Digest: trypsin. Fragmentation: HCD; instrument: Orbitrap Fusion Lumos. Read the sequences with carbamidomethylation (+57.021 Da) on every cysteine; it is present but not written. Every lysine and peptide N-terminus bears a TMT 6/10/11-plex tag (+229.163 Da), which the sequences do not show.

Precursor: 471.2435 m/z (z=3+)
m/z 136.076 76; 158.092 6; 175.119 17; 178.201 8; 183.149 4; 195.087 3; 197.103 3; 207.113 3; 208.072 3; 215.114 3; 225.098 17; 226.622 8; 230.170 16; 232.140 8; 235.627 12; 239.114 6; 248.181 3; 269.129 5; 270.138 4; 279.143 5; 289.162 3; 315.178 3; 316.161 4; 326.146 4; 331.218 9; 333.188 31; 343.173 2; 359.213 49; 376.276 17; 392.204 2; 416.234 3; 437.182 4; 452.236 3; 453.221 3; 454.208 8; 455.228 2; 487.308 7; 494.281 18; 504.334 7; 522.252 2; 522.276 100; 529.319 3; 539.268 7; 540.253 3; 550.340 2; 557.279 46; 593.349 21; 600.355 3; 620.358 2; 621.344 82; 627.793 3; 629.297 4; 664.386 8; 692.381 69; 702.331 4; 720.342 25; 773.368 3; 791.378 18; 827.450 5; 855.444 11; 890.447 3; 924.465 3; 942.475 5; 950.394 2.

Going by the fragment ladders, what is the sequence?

The precursor, m/z 471.2435 with charge state 3+, has neutral mass 1410.709 Da.

y ladder from the C-terminus, baseline water + proton = 19.018:
y1 175.119: +156.101 = R
y2 232.140: +57.021 = G
y3 333.188: +101.048 = T
y5 557.279: +224.091 = a mass that would fit H + S
y6 720.342: +163.063 = Y
y7 791.378: +71.036 = A
y8 890.447: +99.069 = V
Intact peptide (MH+) less the final y ion: 521.27 = a mass that would fit E + Y, after taking off the terminal +229.16

b-ion series, N-terminus onward, starting at 1.007 (a proton):
b1 359.213: +358.206 = E with the terminal +229.16
b2 522.276: +163.063 = Y
b3 621.344: +99.068 = V
b4 692.381: +71.037 = A
b5 855.444: +163.063 = Y
b6 942.475: +87.031 = S

Between the cleavages of b 942.475 and y 333.188, by the precursor mass: 137.06 = H

The peptide that matches is EYVAYSHTGR, with a calculated mass of 1410.709 Da.

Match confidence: 99%
Interpreted peaks: y1 at 175.119, y2 at 232.140, y3 at 333.188, y4++ at 235.627, y5 at 557.279, y5++ at 279.143, y6 at 720.342, y7 at 791.378, y8 at 890.447, b1 at 359.213, b2 at 522.276, b3 at 621.344, b4 at 692.381, b5 at 855.444, b6 at 942.475, y1-NH3 at 158.092, y2-NH3 at 215.114, y3-H2O at 315.178, y3-NH3 at 316.161, y4-H2O at 452.236, y4-NH3 at 453.221, y4-H2O++ at 226.622, y5-H2O at 539.268, y5-NH3 at 540.253, y5-H2O++ at 270.138, y6-H2O at 702.331, y7-H2O at 773.368, b6-H2O at 924.465, a1 at 331.218, a2 at 494.281, a3 at 593.349, a4 at 664.386, a5 at 827.450, int(SH-CO) at 197.103, int(SH) at 225.098, int(HT) at 239.114, int(SHT) at 326.146, Imm-Y at 136.076, intact tag at 230.170